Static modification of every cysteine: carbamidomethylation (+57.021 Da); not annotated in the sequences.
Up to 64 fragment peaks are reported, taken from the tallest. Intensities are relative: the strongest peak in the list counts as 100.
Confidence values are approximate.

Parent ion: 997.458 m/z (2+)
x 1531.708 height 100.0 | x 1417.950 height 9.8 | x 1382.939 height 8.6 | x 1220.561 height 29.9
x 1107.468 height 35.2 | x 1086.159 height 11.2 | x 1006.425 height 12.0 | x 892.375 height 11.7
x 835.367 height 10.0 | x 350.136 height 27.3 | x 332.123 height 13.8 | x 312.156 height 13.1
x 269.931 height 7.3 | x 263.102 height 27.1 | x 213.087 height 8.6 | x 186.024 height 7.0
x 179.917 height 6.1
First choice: FDSIPDVLTNGGGESEGGSR (high, 90%)
Mods: none
Elemental formula: C82H128N24O34
Explained intensity: 85%
Bond coverage: 8 of 19
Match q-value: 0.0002
Protein match: Eukaryotic translation initiation factor 4E transporter-like isoform X1 (LOC113502900, A0A7E5WID0)
Location: 475-494
Species: Trichoplusia ni
Order not shown by the fragments: F1-D2, P5-V7, G12-R20
Ions assigned: 1531.708 -> y16, 1107.468 -> y12, 1220.561 -> y13, 350.136 -> b3, 263.102 -> b2, 332.123 -> b3-H2O, 312.156 -> internal PDV, 1006.425 -> y11, 892.375 -> y10, 835.367 -> y9, 213.087 -> internal PD

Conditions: Organisms in this study: Spodoptera frugiperda and Trichoplusia ni. Recorded for this sample: strain: High Five; material: cells; extract: tryptic peptides, high pH reversed-phase prefractionated; method: MaxQuant Andromeda peak list, HCD FTMS. Proteolysis was carried out with trypsin. Where isotope peaks gave a fragment's charge, it was converted to its singly charged m/z.